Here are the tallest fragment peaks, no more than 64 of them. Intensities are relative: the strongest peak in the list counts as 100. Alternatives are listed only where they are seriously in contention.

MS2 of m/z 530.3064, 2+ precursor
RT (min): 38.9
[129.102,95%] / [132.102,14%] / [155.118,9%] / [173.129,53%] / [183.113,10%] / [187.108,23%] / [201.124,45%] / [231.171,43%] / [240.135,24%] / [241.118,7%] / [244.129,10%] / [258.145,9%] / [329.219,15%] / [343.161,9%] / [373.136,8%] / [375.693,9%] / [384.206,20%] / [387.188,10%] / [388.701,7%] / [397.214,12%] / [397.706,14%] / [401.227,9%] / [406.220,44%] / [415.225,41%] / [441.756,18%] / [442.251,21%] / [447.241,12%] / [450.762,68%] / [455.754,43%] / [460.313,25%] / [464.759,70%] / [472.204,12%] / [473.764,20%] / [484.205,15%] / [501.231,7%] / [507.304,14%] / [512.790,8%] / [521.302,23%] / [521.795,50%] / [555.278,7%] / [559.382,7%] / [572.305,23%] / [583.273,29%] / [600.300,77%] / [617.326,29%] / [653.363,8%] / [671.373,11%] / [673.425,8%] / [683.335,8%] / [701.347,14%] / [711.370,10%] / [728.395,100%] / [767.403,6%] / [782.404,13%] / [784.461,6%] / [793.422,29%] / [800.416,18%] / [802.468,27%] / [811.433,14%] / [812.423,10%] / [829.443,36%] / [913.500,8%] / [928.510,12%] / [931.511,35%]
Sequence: KEENVKTVL, 99%
Modifications: none
Precursor mass error: +1.0 ppm
Bonds covered: 8 of 8
Protein: Carbamoyl-phosphate synthase [ammonia], mitochondrial (CPS1, P31327)
Protein positions: 453-461
Neutral mass: 1058.598 Da
Order taken from the database: none
Annotated peaks: y1 (132.102), internal TV-CO (173.129), internal TV-H2O (183.113), internal TV (201.124), y2 (231.171), b2-H2O (240.135), b2-NH3 (241.118), b2 (258.145), internal VKT (329.219), internal ENV (343.161), internal EEN (373.136), b3 (387.188), b7-H2O^2 (406.220), b7^2 (415.225), b8-H2O^2 (455.754), y4 (460.313), b8^2 (464.759), internal EENV (472.204), b4-NH3 (484.205), b4 (501.231), precursor-H2O^2 (521.302), precursor-NH3^2 (521.795), y5 (559.382), a5 (572.305), b5-NH3 (583.273), b5 (600.300), y6 (673.425), b6-NH3 (711.370), b6 (728.395), y7-H2O (784.461), y7 (802.468), b7-H2O (811.433), b7-NH3 (812.423), b7 (829.443), y8-H2O (913.500), b8 (928.510), y8 (931.511)

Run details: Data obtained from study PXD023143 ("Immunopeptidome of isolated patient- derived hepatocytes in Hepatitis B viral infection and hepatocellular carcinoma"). The specimen is from Homo sapiens. Conditions of this sample: extract: HLA-I bound peptides (immunoprecipitation). The peptides went into the measurement without being digested by a protease. Data were collected with HCD fragmentation on Orbitrap Fusion Lumos.